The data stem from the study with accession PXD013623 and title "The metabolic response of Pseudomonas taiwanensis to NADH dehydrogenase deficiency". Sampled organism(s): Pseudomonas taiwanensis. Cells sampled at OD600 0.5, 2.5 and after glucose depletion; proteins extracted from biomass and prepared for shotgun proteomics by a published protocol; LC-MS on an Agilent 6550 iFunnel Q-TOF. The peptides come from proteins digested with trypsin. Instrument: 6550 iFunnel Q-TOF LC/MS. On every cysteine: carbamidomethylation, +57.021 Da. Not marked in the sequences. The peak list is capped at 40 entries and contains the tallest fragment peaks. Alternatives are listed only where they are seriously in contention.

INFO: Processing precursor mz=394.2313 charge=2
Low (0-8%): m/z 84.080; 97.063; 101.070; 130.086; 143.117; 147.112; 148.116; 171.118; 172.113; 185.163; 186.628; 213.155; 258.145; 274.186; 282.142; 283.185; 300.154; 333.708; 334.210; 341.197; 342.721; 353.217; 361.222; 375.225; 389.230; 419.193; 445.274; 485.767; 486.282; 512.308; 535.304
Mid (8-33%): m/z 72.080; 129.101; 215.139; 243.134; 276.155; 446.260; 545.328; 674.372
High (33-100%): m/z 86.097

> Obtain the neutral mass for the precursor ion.
Using (m/z − 1.00728) × 2, the mass is 786.448 Da.

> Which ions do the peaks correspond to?
147.112: y1 | 276.155: y2 | 375.225: y3 | 446.260: y4 | 545.328: y5 | 674.372: y6 | 243.134: b2 | 512.308: b5 | 129.101: y1-H2O | 130.086: y1-NH3 | 258.145: y2-H2O | 215.139: a2 | 300.154: internal EVA | 72.080: imm(V) | 84.080: imm(K-NH3) | 86.097: imm(L/I)

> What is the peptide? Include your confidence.
IEVAVEK 99%

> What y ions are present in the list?
y1, y2, y3, y4, y5 and y6.

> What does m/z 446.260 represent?
The m/z 446.260 peak is y4, meaning the last 4 residues (AVEK), charge 1+.